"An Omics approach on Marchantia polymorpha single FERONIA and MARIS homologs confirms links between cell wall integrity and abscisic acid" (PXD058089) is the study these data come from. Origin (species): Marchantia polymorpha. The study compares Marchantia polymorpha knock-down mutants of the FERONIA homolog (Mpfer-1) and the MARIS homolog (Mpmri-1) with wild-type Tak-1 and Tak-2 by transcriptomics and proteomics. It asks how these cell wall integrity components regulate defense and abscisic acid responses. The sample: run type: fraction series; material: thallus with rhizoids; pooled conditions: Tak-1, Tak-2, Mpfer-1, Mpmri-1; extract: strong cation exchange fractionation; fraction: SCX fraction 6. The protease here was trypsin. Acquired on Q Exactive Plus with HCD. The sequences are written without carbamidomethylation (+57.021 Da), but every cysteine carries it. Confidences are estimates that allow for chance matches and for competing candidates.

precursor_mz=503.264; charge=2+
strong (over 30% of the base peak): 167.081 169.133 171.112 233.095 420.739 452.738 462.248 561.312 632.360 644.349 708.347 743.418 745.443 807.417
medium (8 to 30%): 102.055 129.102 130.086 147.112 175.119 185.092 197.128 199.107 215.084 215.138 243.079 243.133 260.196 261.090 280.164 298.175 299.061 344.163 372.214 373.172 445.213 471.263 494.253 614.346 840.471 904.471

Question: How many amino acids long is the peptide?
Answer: The peptide is 8 residues long.

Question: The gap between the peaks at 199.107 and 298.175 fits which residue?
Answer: Between the peaks lies a gap of 99.068, matching valine (V), for which the residue mass is 99.068.

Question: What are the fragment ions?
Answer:
175.119,y1 +R
462.248,y3 +WT
561.312,y4 +V
708.347,y5 +M[Oxidation]
807.417,y6 +V
904.471,y7 +P
452.738,y7 2+
199.107,b2 +TP
298.175,b3 +V
445.213,b4 +M[Oxidation]
644.349,y5-CH4SO
743.418,y6-CH4SO
840.471,y7-CH4SO
420.739,y7-CH4SO 2+
280.164,b3-H2O
171.112,a2
471.263,precursor-CH4SO 2+
494.253,precursor-H2O 2+
169.133,internal PV-CO
197.128,internal PV
344.163,internal PVM[Oxidation]

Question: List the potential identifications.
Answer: TPVM[Oxidation]VWTR - confident

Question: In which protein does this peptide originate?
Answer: Uncharacterized protein (Mp_3g13500, A0AAF6B0F5), residues 157 to 164; it is shared, with other genes numbering 3.

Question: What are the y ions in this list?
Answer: y1, y3, y4, y5, y6 and y7.